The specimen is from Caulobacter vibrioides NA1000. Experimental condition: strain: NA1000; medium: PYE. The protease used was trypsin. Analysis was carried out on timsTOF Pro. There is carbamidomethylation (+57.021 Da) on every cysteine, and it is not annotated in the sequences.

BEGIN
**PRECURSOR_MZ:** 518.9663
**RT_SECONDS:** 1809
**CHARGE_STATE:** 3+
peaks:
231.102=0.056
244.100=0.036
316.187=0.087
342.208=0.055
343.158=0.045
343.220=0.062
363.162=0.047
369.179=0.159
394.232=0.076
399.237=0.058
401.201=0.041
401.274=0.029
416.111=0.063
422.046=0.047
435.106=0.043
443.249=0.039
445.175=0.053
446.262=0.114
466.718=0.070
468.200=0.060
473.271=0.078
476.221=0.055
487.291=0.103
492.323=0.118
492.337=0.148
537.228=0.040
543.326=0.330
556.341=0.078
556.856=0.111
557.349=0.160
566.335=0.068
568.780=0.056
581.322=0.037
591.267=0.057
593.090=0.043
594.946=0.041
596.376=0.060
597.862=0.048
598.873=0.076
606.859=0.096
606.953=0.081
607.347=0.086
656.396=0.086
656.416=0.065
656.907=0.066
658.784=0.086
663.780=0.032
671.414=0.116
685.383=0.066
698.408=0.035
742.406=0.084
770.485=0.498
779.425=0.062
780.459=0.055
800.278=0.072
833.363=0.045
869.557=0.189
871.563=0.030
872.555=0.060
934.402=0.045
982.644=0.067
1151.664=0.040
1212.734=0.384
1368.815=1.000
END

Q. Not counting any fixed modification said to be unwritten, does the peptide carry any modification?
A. The answer is no.

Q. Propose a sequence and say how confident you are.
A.
- DAGVTEIVVKPVTAR (0.99)

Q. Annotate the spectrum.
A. y5 543.326 | y6 671.414 | y7 770.485 | y8 869.557 | y9 982.644 | y10²⁺ 556.341 | y11 1212.734 | y11²⁺ 606.859 | y12²⁺ 656.396 | y13 1368.815 | b4 343.158 | y11-H2O²⁺ 597.862 | internal VTEI 443.249